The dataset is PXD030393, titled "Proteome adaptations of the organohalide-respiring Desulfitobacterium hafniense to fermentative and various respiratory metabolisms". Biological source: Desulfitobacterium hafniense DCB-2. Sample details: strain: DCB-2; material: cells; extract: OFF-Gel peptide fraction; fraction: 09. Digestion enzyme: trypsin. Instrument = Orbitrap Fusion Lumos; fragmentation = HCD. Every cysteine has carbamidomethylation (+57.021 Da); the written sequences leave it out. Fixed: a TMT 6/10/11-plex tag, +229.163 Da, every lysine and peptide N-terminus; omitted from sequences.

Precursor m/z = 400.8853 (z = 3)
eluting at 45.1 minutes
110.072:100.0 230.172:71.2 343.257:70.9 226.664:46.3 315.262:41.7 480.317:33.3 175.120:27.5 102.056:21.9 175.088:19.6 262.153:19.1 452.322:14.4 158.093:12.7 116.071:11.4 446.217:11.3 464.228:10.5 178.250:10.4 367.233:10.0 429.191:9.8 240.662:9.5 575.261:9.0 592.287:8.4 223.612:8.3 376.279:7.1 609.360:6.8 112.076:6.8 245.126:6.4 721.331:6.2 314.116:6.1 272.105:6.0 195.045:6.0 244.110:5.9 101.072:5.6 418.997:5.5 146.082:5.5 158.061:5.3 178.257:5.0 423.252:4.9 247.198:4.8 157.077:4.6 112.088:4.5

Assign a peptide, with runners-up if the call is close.
LHEQW[+15.9949]SR (prob. 0.90)

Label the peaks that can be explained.
101.072: imm Q; 102.056: imm E; 110.072: imm H; 112.088: imm R-NH3; 158.093: y1-NH3; 175.120: y1; 223.612: y3-H2O++; 230.172: tag ion; 240.662: b2++; 245.126: y2-NH3; 262.153: y2; 315.262: a1; 343.257: b1; 446.217: y3-H2O; 452.322: a2; 464.228: y3; 480.317: b2; 575.261: y4-NH3; 592.287: y4; 609.360: b3; 721.331: y5

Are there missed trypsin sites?
No site was missed.